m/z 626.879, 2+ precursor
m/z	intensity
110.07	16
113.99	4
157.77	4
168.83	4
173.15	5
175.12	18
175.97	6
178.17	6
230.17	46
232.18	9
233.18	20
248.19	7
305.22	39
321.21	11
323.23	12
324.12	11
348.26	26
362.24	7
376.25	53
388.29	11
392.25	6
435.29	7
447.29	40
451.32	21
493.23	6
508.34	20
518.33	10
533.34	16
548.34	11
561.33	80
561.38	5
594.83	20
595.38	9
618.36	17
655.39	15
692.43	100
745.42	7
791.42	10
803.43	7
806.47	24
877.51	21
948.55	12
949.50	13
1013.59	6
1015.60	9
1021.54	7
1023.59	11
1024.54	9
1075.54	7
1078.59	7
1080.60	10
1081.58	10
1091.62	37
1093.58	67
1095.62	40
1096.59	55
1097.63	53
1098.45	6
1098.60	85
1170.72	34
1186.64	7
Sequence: (+304.21)-AANPSGK(+304.21)
Certainty: confident, 99%
PTMs: a TMTpro tag on the N-terminus and a TMTpro tag on K7
Chemical formula: C42[13C]14H95N11[15N]4O16
Intensity explained: 36%
Bonds covered: 6 of 6
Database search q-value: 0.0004
Protein: Death-inducer obliterator 1 (Dido1, Q8C9B9)
Residues: 370-376
Species: Mus musculus
Observed mass: 1251.743 Da
Residues the ladder does not order: none
Peak labels: 451.32 = y1, 508.34 = y2, 595.38 = y3, 692.43 = y4, 806.47 = y5, 877.51 = y6, 376.25 = b1, 447.29 = b2, 561.33 = b3, 745.42 = b5, 348.26 = a1, 533.34 = a3, 305.22 = cleaved tag

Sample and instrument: The sample was obtained from Mus musculus. Protein digestion was performed with trypsin. Spectrometer: Orbitrap Fusion Lumos.